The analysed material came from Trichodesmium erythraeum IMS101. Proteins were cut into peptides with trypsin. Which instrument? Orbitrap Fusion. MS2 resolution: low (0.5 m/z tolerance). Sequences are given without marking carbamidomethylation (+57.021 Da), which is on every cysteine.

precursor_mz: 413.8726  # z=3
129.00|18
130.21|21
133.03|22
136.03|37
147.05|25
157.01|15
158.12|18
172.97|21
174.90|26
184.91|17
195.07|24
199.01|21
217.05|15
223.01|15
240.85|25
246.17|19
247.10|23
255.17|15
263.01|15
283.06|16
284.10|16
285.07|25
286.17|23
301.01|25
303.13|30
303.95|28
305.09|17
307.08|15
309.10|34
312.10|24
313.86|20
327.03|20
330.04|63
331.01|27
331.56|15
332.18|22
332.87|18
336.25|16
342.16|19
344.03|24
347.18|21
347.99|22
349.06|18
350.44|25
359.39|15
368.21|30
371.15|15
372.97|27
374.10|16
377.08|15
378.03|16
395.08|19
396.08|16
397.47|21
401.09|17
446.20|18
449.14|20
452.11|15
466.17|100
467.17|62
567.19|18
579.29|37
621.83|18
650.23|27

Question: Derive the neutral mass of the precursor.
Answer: Taking the proton mass 1.00728 off the m/z and then multiplying by 3 gives 1238.596 Da.

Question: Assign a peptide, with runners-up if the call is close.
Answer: MDTLEAIYQR
Chance of being right: 0.99

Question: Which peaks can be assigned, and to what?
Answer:
ion	m/z
Imm-Y	136.03
b2	247.10
y2	303.13
b3-H2O	330.04
b3	347.99
y3	466.17
y4	579.29
y5	650.23

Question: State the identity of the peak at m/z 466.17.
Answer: Peak m/z 466.17 -> y3: the last 3 residues (YQR), charge 1+.

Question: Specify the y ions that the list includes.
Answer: y2, y3, y4 and y5.

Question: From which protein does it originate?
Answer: Nitroreductase (Tery_2657, Q111H3), residues 1 to 10.